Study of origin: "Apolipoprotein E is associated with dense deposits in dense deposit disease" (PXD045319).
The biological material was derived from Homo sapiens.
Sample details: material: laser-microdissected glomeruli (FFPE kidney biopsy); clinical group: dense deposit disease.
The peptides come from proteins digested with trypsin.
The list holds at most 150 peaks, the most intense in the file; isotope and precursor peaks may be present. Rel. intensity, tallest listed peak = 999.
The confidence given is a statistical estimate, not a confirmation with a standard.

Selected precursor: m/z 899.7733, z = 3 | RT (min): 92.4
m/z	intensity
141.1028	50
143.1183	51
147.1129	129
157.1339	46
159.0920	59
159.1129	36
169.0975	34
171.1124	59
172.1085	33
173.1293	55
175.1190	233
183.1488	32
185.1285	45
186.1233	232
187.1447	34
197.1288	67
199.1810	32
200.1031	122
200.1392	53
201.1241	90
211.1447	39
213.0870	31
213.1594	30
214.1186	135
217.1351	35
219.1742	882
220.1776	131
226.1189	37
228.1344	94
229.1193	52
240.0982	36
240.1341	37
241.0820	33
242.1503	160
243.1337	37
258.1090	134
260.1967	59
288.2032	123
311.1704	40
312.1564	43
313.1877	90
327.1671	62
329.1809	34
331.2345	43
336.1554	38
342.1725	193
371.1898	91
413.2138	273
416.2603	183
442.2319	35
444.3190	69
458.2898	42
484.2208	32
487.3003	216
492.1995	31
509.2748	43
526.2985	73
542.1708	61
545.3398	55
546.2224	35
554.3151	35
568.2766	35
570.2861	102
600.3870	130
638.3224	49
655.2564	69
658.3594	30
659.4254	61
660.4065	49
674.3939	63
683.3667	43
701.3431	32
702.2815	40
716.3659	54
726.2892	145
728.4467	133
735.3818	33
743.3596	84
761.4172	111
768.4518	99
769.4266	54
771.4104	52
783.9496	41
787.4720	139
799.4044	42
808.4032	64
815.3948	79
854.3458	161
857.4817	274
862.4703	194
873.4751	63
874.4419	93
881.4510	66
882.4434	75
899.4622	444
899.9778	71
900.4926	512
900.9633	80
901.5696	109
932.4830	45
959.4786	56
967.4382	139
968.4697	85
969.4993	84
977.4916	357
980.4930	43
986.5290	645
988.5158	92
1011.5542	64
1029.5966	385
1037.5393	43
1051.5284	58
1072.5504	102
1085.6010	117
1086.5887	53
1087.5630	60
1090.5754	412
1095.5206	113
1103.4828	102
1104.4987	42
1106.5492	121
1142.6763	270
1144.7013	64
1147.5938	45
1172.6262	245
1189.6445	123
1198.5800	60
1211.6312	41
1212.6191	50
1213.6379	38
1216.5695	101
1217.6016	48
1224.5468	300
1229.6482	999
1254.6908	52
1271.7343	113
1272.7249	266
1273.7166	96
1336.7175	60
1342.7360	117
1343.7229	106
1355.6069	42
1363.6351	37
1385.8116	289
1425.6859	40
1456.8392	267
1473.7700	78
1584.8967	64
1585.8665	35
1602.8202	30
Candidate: YCM(+15.99)QLAQIQEMIGSVEEQLAQLR
Conf.: near certain
Modifications: oxidation on M3
Calculated mass: 2696.2972 Da
Mass error: +0.3 ppm
Matched intensity: 31%
Backbone bonds with an ion: 19 of 22
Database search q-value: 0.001
Protein's organism: Homo sapiens
Measured neutral mass: 2696.298 Da
Peak annotations: {"175.12": "y(1)+", "288.20": "y(2)+", "416.26": "y(3)+", "487.30": "y(4)+", "600.39": "y(5)+", "728.45": "y(6)+", "857.48": "y(7)+", "986.53": "y(8)+", "1085.60": "y(9)+", "1172.63": "y(10)+", "1229.65": "y(11)+", "1342.74": "y(12)+", "1473.77": "y(13)+", "1602.82": "y(14)+", "542.17": "b(4)+", "655.26": "b(5)+", "726.29": "b(6)+", "854.35": "b(7)+", "967.44": "b(8)+", "1224.55": "b(10)+", "969.50": "y(8)-NH3+", "1211.63": "y(11)-H2O+", "1212.62": "y(11)-NH3+", "977.49": "y(17)-H2O++", "313.19": "internal QLA", "371.19": "internal IQE", "442.23": "internal EQLA"}